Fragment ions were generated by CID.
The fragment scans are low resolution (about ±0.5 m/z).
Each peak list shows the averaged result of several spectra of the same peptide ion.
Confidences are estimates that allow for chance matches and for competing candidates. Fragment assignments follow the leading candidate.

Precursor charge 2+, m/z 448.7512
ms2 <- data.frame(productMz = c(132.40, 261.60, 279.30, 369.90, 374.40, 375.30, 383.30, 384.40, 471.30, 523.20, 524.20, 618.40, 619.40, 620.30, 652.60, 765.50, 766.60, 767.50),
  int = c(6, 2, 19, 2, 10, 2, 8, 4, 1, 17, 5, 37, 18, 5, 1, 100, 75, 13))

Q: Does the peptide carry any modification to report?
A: Yep: oxidation on M2.

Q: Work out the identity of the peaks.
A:
- y1, 132.40
- y2, 279.30
- b3, 374.40
- b3 iso1, 375.30
- b4, 471.30
- y4, 523.20
- y4 iso1, 524.20
- b5, 618.40
- b5 iso1, 619.40
- b6, 765.50

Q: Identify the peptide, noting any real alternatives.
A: IM(ox)IPFFL
Match confidence: 99%

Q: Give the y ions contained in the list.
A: y1, y2 and y4.

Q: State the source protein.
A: Putative enoyl reductase C646.07c (SPBC646.07c, O94511), residues 289 to 295.

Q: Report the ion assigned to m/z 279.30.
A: m/z: 279.30 | Ion: y2 | Description: the last 2 residues (FL), charge 1+